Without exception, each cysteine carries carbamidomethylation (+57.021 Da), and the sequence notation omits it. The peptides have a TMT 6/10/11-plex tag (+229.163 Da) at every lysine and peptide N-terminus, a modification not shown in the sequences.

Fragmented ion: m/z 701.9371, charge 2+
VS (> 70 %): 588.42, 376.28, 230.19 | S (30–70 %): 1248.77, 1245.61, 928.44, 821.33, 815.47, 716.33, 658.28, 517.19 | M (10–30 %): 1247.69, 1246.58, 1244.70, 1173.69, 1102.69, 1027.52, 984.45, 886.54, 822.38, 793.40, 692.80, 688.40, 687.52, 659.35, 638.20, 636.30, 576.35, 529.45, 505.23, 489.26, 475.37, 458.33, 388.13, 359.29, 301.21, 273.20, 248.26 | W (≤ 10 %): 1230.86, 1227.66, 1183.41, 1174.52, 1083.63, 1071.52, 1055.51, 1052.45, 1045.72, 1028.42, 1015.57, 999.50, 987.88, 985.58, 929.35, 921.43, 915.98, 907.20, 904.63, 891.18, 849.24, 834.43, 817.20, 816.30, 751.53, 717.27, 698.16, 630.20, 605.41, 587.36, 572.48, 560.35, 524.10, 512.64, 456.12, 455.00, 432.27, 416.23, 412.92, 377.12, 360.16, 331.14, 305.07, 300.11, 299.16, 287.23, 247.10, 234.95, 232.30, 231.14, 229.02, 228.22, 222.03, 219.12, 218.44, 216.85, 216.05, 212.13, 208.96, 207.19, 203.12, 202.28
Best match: ASEAQVLVK
ID confidence: near certain, 99%
Mods: only the fixed ones
Chemical formula: C57[13C]8H113N13[15N]2O18
Precursor error: -0.0 ppm
Bonds covered: 7 of 8
From protein: Integrin alpha-L (Itgal, P24063)
Precursor neutral mass: 1401.860 Da
Residues the ladder does not order: A4-Q5
Peaks accounted for: 376.28 y1 | 475.37 y2 | 588.42 y3 | 687.52 y4 | 886.54 y6 | 1015.57 y7 | 1102.69 y8 | 301.21 b1 | 388.13 b2 | 517.19 b3 | 716.33 b5 | 928.44 b7 | 1027.52 b8 | 359.29 y1-17 | 458.33 y2-17 | 273.20 a1 | 489.26 a3 | 560.35 a4 | 815.47 y5 or b6 | 692.80 p-18^2 | 377.12 y1 13C | 717.27 b5 13C | 929.35 b7 13C | 1028.42 b8 13C

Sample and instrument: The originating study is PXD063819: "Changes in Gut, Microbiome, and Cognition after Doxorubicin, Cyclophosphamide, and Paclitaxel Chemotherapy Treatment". Sample species: Mus musculus. The proteins were cleaved with trypsin. Acquired on Orbitrap Eclipse. Low-resolution MS/MS; allow 0.5 m/z on fragment masses.